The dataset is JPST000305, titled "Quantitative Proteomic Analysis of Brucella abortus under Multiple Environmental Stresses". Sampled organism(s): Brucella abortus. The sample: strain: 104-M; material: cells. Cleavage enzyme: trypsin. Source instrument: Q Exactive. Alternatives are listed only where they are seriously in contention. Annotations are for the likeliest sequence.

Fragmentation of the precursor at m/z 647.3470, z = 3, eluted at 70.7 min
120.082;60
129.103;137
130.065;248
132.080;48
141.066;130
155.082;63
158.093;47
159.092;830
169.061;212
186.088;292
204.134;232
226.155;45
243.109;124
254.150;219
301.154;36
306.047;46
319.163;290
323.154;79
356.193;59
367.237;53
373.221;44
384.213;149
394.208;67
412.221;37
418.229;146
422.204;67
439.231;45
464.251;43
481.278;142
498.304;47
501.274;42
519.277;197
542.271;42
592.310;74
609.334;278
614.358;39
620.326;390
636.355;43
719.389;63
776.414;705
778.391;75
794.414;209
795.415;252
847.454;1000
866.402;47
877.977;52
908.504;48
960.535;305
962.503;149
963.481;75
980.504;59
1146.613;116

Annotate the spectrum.
y1-18: 129.103
int PG: 155.082
a2: 158.093
imm(W): 159.092
b2-17: 169.061
b2: 186.088
y2: 204.134
int NQ: 243.109
int PGV: 254.150
y3-18: 301.154
y3: 319.163
int LNQ: 356.193
int PGVL: 367.237
y4: 418.229
b5-17: 422.204
b5: 439.231
int PGVLN: 481.278
y5-18: 501.274
y5: 519.277
int LNQW: 542.271
int PGVLNQ: 609.334
y6: 620.326
y7: 719.389
y8: 776.414
b8: 794.414
y9: 847.454
y17^2: 877.977
y10: 960.535
b9-17: 963.481
b9: 980.504
y11: 1146.613

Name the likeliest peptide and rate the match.
ANPGVLNQWLAGVTTVDGK
Chance of being right: 99%
Alternative assignments: n/a

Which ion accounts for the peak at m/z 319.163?
It is y3 at m/z 319.163: the last 3 residues (DGK), charge 1+.

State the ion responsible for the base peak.
It is y9 at m/z 847.454: the last 9 residues (AGVTTVDGK), charge 1+.

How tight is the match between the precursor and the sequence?
With a calculated m/z of 647.3461, the error comes to +1.5 ppm.

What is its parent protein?
Hypothetical glycine betaine/L-proline ABC transporter, periplasmic glycine betaine-binding protein (BruAb1_1566, Q57BU2), residues 292 to 310.